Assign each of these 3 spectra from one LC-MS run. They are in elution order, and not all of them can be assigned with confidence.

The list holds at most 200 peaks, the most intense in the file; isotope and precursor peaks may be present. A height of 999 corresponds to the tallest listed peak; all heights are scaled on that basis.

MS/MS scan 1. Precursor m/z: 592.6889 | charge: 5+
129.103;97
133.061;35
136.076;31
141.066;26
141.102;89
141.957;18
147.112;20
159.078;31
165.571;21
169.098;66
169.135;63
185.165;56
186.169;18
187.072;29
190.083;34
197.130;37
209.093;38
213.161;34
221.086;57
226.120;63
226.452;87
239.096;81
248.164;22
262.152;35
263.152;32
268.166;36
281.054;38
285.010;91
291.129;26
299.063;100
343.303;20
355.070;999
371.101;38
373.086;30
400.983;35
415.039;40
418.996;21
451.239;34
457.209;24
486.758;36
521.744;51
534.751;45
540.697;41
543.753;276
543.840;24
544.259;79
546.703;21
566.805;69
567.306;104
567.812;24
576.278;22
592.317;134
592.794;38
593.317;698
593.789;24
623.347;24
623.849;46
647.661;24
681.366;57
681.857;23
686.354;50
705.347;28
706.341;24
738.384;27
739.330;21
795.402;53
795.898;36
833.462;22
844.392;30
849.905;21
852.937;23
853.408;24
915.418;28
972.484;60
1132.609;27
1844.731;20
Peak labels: none
Putative peptide: unknown

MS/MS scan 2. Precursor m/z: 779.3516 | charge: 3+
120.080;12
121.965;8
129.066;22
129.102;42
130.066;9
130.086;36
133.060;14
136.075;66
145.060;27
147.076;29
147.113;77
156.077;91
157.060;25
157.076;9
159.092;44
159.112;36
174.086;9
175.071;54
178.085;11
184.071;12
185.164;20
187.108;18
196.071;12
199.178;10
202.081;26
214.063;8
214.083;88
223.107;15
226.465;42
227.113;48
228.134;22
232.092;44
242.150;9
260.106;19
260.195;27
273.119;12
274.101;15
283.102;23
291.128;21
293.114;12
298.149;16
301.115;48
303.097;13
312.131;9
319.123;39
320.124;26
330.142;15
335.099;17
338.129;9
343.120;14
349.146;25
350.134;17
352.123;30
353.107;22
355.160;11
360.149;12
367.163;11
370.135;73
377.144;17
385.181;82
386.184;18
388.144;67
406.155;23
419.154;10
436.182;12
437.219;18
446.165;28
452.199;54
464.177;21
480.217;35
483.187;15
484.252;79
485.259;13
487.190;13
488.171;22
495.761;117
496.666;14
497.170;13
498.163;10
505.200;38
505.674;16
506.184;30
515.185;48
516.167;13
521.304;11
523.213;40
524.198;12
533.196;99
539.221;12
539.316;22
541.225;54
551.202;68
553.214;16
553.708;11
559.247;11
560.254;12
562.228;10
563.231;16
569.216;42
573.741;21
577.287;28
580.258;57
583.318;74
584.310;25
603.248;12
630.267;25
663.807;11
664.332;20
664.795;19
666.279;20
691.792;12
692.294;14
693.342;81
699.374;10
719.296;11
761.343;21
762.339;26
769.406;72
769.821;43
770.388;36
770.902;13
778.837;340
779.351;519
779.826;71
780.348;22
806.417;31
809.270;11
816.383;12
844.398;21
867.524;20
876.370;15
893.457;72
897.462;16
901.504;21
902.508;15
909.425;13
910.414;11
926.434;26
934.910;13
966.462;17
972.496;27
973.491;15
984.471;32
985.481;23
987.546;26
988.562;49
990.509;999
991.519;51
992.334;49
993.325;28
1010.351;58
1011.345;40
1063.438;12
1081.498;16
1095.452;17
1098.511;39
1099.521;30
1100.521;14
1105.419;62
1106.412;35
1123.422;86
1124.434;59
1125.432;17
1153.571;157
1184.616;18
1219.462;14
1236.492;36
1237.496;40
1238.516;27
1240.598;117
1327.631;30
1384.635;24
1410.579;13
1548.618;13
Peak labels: none
Putative peptide: no confident match

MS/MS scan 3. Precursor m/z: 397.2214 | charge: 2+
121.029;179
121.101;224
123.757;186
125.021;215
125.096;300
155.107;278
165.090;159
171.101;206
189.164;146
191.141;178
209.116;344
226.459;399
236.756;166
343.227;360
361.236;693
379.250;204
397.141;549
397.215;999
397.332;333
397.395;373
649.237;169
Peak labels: none
Putative peptide: no reliable match

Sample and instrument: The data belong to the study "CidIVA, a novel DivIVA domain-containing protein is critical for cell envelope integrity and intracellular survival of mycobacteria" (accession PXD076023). Recorded for this sample: organism: Mycobacterium smegmatis; material: cell lysate immunoprecipitate; treatment: anti-FLAG pull-down; time: 12 h growth. Digestion was done with trypsin. For these measurements the instrument was orbitrap and fragmentation was done by HCD.